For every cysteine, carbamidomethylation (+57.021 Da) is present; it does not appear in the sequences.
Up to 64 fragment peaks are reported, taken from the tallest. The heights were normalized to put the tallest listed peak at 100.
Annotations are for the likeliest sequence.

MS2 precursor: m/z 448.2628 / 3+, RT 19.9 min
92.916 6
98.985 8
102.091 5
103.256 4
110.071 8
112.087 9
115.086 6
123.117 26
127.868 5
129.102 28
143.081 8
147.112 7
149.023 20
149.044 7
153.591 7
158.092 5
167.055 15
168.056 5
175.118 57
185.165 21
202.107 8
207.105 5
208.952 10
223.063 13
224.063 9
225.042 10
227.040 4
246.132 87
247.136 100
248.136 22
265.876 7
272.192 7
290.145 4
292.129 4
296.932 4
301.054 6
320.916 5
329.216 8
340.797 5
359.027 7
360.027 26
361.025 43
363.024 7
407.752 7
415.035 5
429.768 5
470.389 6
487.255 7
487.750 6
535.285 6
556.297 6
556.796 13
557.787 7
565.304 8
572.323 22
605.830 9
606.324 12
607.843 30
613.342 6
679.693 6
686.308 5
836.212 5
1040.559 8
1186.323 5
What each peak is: 175.118 -> y1 +R; 290.145 -> y2 +D; 572.323 -> y10^2; 607.843 -> y11^2 +A; 158.092 -> y1-17; 112.087 -> immonium R-17
Call: KAAATLVLREDR
P(correct): 90%
Other possibilities: none
Formula: C57H103N19O18 | Mass error: -4.7 ppm | Intensity explained: 15% | Bond coverage: 4 of 11 | Protein's organism: Nitrospira moscoviensis | Observed mass: 1341.767 Da | Residues whose order the peaks leave open: A3-E10

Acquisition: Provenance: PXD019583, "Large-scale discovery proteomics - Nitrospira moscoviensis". The sample was obtained from Nitrospira moscoviensis. Digestion enzyme: trypsin. These spectra were measured on Q Exactive.